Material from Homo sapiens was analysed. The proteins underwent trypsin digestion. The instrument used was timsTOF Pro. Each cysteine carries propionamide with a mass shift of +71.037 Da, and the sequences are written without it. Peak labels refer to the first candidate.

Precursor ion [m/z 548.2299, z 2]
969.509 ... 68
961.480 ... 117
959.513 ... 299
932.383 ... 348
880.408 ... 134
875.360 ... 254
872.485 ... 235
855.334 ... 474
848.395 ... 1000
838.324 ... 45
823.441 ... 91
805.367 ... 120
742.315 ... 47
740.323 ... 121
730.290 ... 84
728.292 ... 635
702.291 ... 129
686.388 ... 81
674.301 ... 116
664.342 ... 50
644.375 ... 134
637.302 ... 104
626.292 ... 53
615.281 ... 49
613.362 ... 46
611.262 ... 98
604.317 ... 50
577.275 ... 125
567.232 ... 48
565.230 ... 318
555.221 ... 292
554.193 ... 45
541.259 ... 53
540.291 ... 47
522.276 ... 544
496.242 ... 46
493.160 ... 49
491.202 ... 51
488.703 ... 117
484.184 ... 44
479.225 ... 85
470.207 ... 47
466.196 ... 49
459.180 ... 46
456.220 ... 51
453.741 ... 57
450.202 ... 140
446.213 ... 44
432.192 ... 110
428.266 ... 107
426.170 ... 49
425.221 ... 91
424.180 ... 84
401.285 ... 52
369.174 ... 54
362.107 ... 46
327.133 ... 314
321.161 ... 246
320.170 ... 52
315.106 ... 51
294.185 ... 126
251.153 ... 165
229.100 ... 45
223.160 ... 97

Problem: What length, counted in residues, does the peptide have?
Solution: It contains 8 residues.

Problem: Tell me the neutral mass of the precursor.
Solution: Computed: 1094.445 Da. Method: (m/z − 1.00728) × 2.

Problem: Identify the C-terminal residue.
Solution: It is lysine (K).

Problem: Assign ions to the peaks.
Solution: 321.16 is y2+ +CK, 450.20 is y3+ +E, 565.23 is y4+ +D, 728.29 is y5+ +Y, 875.36 is y6+ +F, 932.38 is y7+ +G, 432.19 is y3-H2O+, 426.17 is int FYD

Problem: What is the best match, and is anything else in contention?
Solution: {"YGFYDECK": 0.99}

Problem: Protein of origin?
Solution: Serine/threonine-protein phosphatase PP1-alpha catalytic subunit (PPP1CA, P62136), residues 134 to 141 (shared; other genes: 2).